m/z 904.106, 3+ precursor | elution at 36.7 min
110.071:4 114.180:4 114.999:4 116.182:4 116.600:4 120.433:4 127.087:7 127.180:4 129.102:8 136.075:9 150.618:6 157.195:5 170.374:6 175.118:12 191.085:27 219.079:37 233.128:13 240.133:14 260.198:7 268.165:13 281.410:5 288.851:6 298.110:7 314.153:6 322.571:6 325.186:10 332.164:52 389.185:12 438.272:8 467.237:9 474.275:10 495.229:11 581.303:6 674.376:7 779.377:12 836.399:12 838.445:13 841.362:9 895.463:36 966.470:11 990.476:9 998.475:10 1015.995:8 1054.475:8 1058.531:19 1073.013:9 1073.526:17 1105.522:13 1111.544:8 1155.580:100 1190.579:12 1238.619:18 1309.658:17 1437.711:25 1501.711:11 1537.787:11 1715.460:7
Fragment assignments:
mz,ion
175.12,y1 +R
581.30,y5
838.45,y8 +GTV
895.46,y9 +G
1058.53,y10 +Y
1155.58,y11 +P
1501.71,y14 +QAM[Oxidation]
998.48,y19 2+
219.08,b2 +M[Oxidation]A
332.16,b3 +L
389.19,b4 +G
1238.62,y12-CH4SO
1309.66,y13-CH4SO
1437.71,y14-CH4SO
966.47,y19-CH4SO 2+
268.17,b3-CH4SO
314.15,b3-H2O
325.19,b4-CH4SO
438.27,b5-CH4SO
191.09,a2
110.07,imm H
136.08,imm Y
Assignment: M[Oxidation]ALGINVSGNHVQAM[Oxidation]PYGGTVTAYAR [good]
Mods: oxidation on M1 and oxidation on M15; Chemical formula: C116H184N34O37S2; Theoretical neutral mass: 2709.3003 Da; Intensity explained: 62%; Cleavages seen: 11 of 25; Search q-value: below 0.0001; Measured neutral mass: 2709.296 Da

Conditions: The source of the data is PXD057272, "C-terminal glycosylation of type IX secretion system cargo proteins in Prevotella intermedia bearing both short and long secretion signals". Organism(s): Prevotella intermedia ATCC 25611 = DSM 20706. Sample conditions: strain: ATCC 25611; medium: brain-heart infusion and tryptic soy broth with hemin, vitamin K and cysteine; time: 24 h growth. Cleavage enzyme: trypsin. Instrument of acquisition: Orbitrap Fusion Lumos.